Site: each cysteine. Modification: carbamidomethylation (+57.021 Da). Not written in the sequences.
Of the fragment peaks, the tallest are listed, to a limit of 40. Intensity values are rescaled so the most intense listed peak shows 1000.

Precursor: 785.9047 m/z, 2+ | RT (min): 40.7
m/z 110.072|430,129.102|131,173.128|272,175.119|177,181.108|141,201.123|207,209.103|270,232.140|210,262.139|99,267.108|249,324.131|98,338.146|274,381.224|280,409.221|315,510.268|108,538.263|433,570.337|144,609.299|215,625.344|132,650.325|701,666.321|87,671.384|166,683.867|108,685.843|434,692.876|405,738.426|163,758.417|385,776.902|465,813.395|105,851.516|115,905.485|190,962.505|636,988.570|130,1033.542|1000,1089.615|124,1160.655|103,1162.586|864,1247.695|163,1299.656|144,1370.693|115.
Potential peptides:
#1 TVAHEAGFSTGPAIGR 99%
Precursor error: +3.1 ppm; Cleavages seen: 11 of 15; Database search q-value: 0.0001
Fragment annotation: 175.119 -> y1, 232.140 -> y2, 570.337 -> y6, 671.384 -> y7, 758.417 -> y8, 905.485 -> y9, 962.505 -> y10, 1033.542 -> y11, 1162.586 -> y12, 1299.656 -> y13, 650.325 -> y13^2, 1370.693 -> y14, 685.843 -> y14^2, 201.123 -> b2, 409.221 -> b4, 538.263 -> b5, 609.299 -> b6, 666.321 -> b7, 813.395 -> b8, 173.128 -> a2, 381.224 -> a4, 510.268 -> a5, 776.902 -> parent-18^2, 181.108 -> int. AH-28, 209.103 -> int. AH, 267.108 -> int. HE, 338.146 -> int. AHE, 110.072 -> imm. H

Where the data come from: Origin (species): Methylocystis hydrogenophila. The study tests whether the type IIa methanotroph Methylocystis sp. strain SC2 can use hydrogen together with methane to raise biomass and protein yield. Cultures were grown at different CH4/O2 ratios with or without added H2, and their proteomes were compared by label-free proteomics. Conditions of this sample: strain: SC2; material: cells. Digested with trypsin. The peptides were measured on Q Exactive.